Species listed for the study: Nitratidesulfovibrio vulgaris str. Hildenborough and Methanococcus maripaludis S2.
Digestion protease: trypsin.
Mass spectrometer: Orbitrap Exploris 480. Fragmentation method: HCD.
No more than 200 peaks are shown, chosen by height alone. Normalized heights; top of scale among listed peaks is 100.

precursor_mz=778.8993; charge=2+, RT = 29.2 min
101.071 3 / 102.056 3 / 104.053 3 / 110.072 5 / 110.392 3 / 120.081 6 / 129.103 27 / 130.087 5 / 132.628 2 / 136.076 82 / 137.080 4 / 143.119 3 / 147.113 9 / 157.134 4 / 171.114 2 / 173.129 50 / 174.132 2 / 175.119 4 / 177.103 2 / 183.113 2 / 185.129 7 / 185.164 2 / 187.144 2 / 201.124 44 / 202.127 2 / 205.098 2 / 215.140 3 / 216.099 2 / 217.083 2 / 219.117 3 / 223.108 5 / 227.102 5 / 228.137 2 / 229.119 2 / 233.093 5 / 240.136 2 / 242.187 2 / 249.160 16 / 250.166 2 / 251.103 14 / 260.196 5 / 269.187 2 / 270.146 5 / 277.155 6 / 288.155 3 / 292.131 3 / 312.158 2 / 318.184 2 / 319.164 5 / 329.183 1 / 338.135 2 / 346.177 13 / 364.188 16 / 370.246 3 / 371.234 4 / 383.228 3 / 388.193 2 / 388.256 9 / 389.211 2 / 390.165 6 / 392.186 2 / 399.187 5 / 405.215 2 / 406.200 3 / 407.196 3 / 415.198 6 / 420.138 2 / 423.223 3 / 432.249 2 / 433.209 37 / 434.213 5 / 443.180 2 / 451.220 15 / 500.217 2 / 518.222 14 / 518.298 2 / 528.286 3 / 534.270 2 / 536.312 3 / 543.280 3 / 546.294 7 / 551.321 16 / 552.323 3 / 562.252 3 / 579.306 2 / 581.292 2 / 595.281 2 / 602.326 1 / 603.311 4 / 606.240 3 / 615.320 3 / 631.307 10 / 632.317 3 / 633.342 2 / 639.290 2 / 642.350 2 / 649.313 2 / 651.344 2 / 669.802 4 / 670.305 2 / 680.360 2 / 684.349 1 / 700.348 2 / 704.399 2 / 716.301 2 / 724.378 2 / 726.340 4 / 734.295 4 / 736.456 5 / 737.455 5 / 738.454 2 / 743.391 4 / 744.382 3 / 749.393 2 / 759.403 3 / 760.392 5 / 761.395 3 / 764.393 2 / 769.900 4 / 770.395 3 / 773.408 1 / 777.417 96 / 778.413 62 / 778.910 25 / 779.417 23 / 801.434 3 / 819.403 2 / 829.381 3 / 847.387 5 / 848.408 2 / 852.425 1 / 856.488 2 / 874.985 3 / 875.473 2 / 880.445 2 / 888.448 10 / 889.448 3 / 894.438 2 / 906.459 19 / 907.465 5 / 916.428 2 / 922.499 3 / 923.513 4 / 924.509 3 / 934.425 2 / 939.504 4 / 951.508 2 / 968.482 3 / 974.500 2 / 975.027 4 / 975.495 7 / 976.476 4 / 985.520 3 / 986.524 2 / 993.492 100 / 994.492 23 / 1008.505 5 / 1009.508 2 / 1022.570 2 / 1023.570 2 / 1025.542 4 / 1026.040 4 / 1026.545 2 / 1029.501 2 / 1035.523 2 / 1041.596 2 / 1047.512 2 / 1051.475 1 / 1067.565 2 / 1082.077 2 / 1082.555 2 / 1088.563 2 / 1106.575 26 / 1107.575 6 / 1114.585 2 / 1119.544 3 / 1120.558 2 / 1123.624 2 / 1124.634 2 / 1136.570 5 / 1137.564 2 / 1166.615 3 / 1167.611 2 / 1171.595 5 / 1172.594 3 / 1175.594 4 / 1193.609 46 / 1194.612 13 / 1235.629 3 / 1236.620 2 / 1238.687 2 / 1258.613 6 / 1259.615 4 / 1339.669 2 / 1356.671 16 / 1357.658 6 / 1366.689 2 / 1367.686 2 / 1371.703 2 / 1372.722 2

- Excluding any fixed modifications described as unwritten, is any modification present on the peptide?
  Negative.

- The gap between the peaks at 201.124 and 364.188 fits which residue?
  That is a gap of 163.064, so it matches tyrosine (Y) (residue mass 163.063).

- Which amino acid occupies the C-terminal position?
  K, lysine.

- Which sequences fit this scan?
  SLYSISEPEYQLK
Confidence: near certain, 99%

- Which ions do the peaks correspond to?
  101.071: imm. Q, 102.056: imm. E, 129.103: y1-18, 130.087: y1-17, 136.076: imm. Y, 137.080: imm. Y isotope, 147.113: y1, 173.129: a2, 174.132: a2 isotope, 183.113: b2-18, 201.124: b2, 202.127: b2 isotope, 217.083: int SE, 223.108: int YS-28, 227.102: int EP, 233.093: int YS-18, 242.187: y2-18, 249.160: int LY-28, 250.166: int LY-28 isotope, 251.103: int YS, 260.196: y2, 270.146: int SIS-18, 277.155: int LY, 288.155: int SIS, 292.131: int YQ, 346.177: b3-18, 364.188: b3, 370.246: y3-18, 388.256: y3, 389.211: y6^2+, 390.165: int PEY, 405.215: int YQL, 423.223: a4, 433.209: b4-18, 434.213: b4-18 isotope, 443.180: int SEPE, 451.220: b4, 518.222: int PEYQ, 546.294: b5-18, 551.321: y4, 552.323: y4 isotope, 631.307: int PEYQL, 680.360: y5, 759.403: y6-18, 760.392: y6-17, 761.395: y6-17 isotope, 769.900: precursor-18^2+, 770.395: precursor-18^2+ isotope, 888.448: y7-18, 889.448: y7-18 isotope, 906.459: y7, 907.465: y7 isotope, 993.492: y8, 994.492: y8 isotope, 1088.563: y9-18, 1106.575: y9, 1107.575: y9 isotope, 1175.594: y10-18, 1193.609: y10, 1194.612: y10 isotope, 1356.671: y11

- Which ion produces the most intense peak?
  m/z 993.492 corresponds to y8, i.e. the last 8 residues (SEPEYQLK), charge 1+.

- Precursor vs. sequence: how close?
  m/z calculated: 778.8958. Resulting error: +4.5 ppm.

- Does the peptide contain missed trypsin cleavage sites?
  Missed cleavages: none.